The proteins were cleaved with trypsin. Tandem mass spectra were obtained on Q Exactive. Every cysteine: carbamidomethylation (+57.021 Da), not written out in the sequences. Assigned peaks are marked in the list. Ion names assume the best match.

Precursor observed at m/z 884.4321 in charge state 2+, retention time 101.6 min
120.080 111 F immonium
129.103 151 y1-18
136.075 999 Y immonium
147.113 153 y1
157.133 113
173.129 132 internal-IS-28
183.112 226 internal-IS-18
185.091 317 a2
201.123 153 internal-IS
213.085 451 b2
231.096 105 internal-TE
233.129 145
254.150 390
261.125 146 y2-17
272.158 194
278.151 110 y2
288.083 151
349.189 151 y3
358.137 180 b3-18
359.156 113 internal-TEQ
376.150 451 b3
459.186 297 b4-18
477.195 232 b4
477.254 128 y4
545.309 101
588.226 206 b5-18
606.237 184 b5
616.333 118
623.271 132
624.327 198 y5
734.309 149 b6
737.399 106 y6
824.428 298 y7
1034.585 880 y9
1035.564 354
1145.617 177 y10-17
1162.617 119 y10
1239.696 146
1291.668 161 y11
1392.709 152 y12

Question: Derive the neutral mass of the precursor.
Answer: (m/z − 1.00728) × 2 = 1766.850 Da.

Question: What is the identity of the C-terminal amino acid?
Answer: It is lysine (K).

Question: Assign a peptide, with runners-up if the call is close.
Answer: DPYTEQPISLFQAMK
Estimated probability: 99%
Alternatives: none

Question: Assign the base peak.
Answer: The identity of the m/z 136.075 peak is Y immonium: the immonium ion of tyrosine.

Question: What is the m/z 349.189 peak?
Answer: The ion y3 accounts for m/z 349.189: the last 3 residues (AMK), charge 1+.

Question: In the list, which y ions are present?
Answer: y1, y2, y3, y4, y5, y6, y7, y9, y10, y11 and y12.